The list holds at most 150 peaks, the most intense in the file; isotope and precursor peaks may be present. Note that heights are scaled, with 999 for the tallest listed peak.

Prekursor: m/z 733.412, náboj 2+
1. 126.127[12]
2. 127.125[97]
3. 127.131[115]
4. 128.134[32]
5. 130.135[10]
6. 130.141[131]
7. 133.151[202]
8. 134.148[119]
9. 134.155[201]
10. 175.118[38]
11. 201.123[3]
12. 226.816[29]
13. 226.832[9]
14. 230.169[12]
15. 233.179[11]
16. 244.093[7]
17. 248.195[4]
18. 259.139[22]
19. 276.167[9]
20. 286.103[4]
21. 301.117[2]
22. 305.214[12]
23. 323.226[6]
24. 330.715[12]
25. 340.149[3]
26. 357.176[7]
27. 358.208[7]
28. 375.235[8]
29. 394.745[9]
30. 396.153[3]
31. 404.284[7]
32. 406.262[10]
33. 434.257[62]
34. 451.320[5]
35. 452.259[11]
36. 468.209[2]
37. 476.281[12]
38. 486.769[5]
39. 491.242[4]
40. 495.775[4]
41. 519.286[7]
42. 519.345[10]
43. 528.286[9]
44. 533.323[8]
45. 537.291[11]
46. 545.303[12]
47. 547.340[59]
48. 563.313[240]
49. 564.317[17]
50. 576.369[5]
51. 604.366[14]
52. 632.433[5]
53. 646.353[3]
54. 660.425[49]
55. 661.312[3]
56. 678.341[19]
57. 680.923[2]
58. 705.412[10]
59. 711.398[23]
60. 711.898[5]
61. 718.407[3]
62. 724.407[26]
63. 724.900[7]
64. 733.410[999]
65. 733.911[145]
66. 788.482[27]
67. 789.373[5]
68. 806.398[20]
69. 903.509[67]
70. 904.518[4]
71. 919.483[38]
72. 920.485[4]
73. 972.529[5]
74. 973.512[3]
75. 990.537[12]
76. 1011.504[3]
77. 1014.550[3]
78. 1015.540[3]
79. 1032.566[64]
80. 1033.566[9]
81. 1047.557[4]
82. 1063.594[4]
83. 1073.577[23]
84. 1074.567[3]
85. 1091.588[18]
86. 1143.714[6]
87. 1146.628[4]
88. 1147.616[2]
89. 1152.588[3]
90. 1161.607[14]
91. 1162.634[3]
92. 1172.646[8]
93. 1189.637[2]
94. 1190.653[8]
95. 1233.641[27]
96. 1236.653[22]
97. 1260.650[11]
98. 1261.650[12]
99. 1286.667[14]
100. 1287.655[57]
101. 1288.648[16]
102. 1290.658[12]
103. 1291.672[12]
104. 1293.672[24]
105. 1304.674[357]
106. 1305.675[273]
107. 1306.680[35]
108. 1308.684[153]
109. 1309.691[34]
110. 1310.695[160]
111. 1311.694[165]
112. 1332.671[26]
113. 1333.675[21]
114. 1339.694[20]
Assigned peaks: 175.118 = y1; 276.167 = y2; 375.235 = y3; 476.281 = y4; 563.313 = y5; 678.341 = y6; 806.398 = y7; 919.483 = y8; 1032.566 = y9; 434.257 = b1; 547.340 = b2; 660.425 = b3; 788.482 = b4; 903.509 = b5; 990.537 = b6; 1091.588 = b7; 1190.653 = b8; 259.139 = y2-NH3; 358.208 = y3-NH3; 545.303 = y5-H2O; 661.312 = y6-NH3; 789.373 = y7-NH3; 1014.550 = y9-H2O; 1015.540 = y9-NH3; 972.529 = b6-H2O; 973.512 = b6-NH3; 1073.577 = b7-H2O; 1172.646 = b8-H2O; 406.262 = a1; 519.345 = a2; 632.433 = a3; 1063.594 = a7; 724.407 = parent-H2O 2+; 724.900 = parent-NH3 2+; 733.410 = parent 2+; 201.123 = TV internal; 244.093 = QD internal; 357.176 = LQD internal; 305.214 = cleaved tag; 126.127 = tag reporter; 127.125 = tag reporter; 127.131 = tag reporter; 128.134 = tag reporter; 130.135 = tag reporter; 130.141 = tag reporter; 133.151 = tag reporter; 134.148 = tag reporter; 134.155 = tag reporter; 564.317 = y5 iso1; 733.911 = parent 2+ iso1; 904.518 = b5 iso1; 920.485 = y8 iso1; 1033.566 = y9 iso1
Best hit: (+304.21)-EILQDSTVTR
P(correct): 0.99
Other contenders: -
Modified residues: a TMTpro tag on the N-terminus
Molecular formula: C56[13C]7H109N15[15N]2O22
Intensity explained: 64%
Bonds covered: 9 of 9
Observed mass: 1464.809 Da
Stretches of unproven order: none

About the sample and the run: Digestion: trypsin. MS used: Orbitrap Fusion Lumos.